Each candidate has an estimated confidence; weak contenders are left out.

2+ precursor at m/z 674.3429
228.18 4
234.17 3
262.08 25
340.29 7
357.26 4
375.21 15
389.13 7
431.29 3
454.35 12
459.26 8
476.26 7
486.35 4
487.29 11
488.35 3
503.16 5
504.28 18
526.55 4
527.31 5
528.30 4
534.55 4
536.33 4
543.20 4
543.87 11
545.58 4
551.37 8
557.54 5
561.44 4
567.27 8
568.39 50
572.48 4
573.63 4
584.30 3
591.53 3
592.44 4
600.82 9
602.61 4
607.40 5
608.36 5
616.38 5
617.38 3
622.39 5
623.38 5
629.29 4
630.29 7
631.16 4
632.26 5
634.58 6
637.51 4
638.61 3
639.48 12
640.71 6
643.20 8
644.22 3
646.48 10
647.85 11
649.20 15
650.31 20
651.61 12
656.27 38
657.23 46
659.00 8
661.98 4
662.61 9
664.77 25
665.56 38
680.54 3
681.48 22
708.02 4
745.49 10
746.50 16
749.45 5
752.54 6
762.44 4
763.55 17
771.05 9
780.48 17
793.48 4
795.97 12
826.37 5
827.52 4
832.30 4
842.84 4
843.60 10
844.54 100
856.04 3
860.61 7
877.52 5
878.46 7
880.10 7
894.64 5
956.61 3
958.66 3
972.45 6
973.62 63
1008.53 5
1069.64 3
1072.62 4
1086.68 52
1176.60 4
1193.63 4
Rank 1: FNLEYINNNAK(+8) (99%)
Elemental formula: C54[13C]6H90N14[15N]2O19 | Bonds covered: 9 of 10 | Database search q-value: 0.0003 | Measured neutral mass: 1346.671 Da
Assignments: a2 (234.17), b2 (262.08), y3 (340.29), b3-H2O (357.26), b3 (375.21), y4 (454.35), a4 (476.26), b4-H2O (486.35), b4-NH3 (487.29), b4-NH3 iso1 (488.35), b4 (504.28), y9++ (543.87), y5-NH3 (551.37), y5 (568.39), y10++ (600.82), b5-NH3 (650.31), prec-H2O++ (665.56), y6 (681.48), b6-H2O (762.44), b6-NH3 (763.55), b6 (780.48), y7 (844.54), b7-NH3 (877.52), b7 (894.64), y8-NH3 (956.61), y8 (973.62), b8 (1008.53), y9-NH3 (1069.64), y9 (1086.68), b10-NH3 (1176.60), b10 (1193.63)

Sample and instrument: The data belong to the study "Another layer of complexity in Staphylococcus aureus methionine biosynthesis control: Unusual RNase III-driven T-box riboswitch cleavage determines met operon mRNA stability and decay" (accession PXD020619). This one is from Staphylococcus aureus subsp. aureus str. Newman. Protease: trypsin. Precursors were fragmented using CID. MS2 resolution: low (0.5 m/z tolerance).